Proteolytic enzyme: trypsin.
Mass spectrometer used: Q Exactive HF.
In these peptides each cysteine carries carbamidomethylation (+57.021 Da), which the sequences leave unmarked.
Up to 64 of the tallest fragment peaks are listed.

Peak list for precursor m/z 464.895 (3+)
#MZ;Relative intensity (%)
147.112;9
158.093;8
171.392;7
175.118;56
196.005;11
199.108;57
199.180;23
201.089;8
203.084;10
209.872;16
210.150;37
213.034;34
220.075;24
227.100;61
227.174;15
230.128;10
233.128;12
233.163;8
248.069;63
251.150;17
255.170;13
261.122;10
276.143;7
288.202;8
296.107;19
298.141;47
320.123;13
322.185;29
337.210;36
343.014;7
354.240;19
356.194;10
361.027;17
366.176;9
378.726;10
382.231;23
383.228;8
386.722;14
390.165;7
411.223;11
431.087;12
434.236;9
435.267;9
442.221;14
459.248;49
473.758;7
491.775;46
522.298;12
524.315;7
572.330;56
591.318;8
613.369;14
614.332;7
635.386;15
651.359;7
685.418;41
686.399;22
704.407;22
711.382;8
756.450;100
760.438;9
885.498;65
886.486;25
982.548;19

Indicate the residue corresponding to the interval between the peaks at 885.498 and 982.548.
Subtraction gives 97.050, which matches the residue mass of proline (P) (97.053).

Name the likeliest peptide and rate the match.
SCYPEALLHFR (99%)

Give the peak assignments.
175.118 y1 +R | 322.185 y2 +F | 459.248 y3 +H | 230.128 y3²⁺ | 572.330 y4 +L | 685.418 y5 +L | 756.450 y6 +A | 378.726 y6²⁺ | 885.498 y7 +E | 982.548 y8 +P | 491.775 y8²⁺ | 248.069 b2 +SC | 158.093 y1-NH3 | 442.221 y3-NH3 | 220.075 a2 | 199.108 internal-PE-CO | 199.180 internal-LL-CO | 201.089 internal-EA | 227.100 internal-PE | 227.174 internal-LL | 233.128 internal-YP-CO | 251.150 internal-LH | 261.122 internal-YP | 298.141 internal-PEA | 390.165 internal-YPE | 411.223 internal-PEAL